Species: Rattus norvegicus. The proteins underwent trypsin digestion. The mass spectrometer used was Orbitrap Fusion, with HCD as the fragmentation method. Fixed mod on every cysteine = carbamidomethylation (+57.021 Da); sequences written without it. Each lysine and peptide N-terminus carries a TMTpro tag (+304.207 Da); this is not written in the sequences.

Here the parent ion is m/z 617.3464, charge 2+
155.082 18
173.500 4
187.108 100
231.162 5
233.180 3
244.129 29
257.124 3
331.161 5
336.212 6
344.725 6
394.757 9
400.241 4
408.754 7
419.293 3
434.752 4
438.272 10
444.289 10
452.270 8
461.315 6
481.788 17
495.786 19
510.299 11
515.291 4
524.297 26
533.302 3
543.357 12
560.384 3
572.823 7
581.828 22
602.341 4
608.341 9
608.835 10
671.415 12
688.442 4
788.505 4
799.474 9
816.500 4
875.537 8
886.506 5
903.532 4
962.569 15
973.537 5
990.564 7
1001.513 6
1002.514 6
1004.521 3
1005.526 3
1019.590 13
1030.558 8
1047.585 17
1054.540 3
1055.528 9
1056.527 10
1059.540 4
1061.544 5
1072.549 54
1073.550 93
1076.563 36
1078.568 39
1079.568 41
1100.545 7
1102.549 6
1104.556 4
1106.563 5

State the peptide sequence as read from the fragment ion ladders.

Converting the precursor at m/z 617.3464 (2+) to neutral mass gives 1232.678 Da.

y series, C-terminal end first, starting from the mass of water plus a proton (19.018):
y2 187.108: +168.090 = a gap that may be A + P (this step gives no order)
y3 244.129: +57.021 = G
y4 331.161: +87.032 = S
Between the last y ion and the whole peptide (MH+): 902.52 = a gap, not read here

b ions read from the N-terminal end; the starting point is a proton (1.007):
b1 461.315: +460.308 = R with the terminal +304.21
b2 560.384: +99.069 = V
b3 688.442: +128.058 = Q
b4 816.500: +128.058 = Q
b5 903.532: +87.032 = S
b6 990.564: +87.032 = S
b7 1047.585: +57.021 = G
Remaining mass between the last b ion and MH+ - H2O: 168.09 = a gap that may be A + P (this step gives no order)

Sequence with mass gaps: RVQQSSG[gap 168.090].

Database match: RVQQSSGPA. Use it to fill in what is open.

PA weighs 168.090, for the gap of 168.090.
Calculated mass 1232.680 Da; observed 1232.678 Da.

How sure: 99%
Fragment matches: y2 at 187.11, y3 at 244.13, y4 at 331.16, b4-NH3 2+ at 400.24, b4 2+ at 408.75, b5 2+ at 452.27, b1 at 461.32, b6 2+ at 495.79, b7-H2O 2+ at 515.29, b7 2+ at 524.30, b2-NH3 at 543.36, b2 at 560.38, b8 2+ at 572.82, prec-H2O 2+ at 608.34, prec-NH3 2+ at 608.84, b3-NH3 at 671.42, b3 at 688.44, a4 at 788.51, b4-NH3 at 799.47, b4 at 816.50, a5 at 875.54, b5-NH3 at 886.51, b5 at 903.53, a6 at 962.57, b6-NH3 at 973.54, b6 at 990.56, a7 at 1019.59, b7-NH3 at 1030.56, b7 at 1047.59